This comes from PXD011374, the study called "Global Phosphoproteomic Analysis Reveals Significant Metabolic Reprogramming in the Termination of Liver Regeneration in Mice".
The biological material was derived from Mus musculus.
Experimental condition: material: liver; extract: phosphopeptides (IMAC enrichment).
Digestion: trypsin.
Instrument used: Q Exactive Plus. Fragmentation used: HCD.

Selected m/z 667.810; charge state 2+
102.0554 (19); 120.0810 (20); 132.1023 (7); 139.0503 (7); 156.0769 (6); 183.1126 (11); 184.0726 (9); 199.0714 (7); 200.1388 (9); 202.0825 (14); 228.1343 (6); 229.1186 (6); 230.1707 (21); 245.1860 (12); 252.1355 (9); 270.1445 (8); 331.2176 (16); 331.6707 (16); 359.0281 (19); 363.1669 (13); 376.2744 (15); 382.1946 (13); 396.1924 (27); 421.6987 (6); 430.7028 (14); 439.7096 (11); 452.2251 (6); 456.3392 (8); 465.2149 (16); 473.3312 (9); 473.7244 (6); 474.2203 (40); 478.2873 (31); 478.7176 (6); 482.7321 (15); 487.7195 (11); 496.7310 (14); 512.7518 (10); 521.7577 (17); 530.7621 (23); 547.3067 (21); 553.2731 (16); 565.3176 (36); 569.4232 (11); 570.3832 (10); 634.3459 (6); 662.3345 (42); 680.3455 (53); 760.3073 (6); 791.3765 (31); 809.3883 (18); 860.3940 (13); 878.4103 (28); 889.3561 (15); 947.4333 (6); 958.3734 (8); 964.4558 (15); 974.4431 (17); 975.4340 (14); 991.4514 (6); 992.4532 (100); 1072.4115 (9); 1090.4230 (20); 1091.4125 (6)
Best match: (tmt)-TFS(ph)DESNIL, 95% / (tmt)-TFSDES(ph)NIL, 5%
Positional isomers that this scan does not fully resolve.
Calculated mass: 1333.6006 Da
Cleavages seen: 6 of 8
Measured neutral mass: 1333.605 Da
Order not shown by the fragments: S3-D4, S6-N7
Fragment annotation, assuming the first: 992.4532 -> b(7)-H3PO4; 662.3345 -> b(4)-H3PO4; 791.3765 -> b(5)-H3PO4; 478.2873 -> b(2); 878.4103 -> b(6)-H3PO4; 547.3067 -> b(3)-H3PO4; 230.1707 -> tag ion; 120.0810 -> immonium F; 1090.4230 -> b(7); 102.0554 -> immonium E; 331.2176 -> b(1); 889.3561 -> b(5); 245.1860 -> y(2); 1072.4115 -> b(7)-H2O; 958.3734 -> b(6)-H2O; 132.1023 -> y(1); 760.3073 -> b(4)